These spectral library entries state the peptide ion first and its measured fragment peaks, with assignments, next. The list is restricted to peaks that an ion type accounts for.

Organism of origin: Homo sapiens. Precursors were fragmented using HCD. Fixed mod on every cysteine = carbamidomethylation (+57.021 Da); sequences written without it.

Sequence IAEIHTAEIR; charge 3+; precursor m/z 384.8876
110.072 70 imm H
155.083 7 int. TA-H2O
157.135 24 a2
158.094 5 y1-NH3
173.093 11 int. TA
175.120 36 y1
185.130 7 b2
201.089 39 int. AE
223.157 5 int. IH-CO
239.116 6 int. HT
251.152 22 int. IH
271.177 6 y2-NH3
288.205 75 y2
354.695 67 y6-H2O 2+
363.701 62 y6 2+
411.237 22 y7-H2O 2+
420.242 21 y7 2+
451.232 9 int. AEIH
475.762 20 y8-H2O 2+
488.289 37 y4
511.276 23 y9-H2O 2+
520.286 78 y9 2+
589.336 100 y5
708.381 7 y6-H2O
726.392 62 y6
Confidence in the match: high, 99%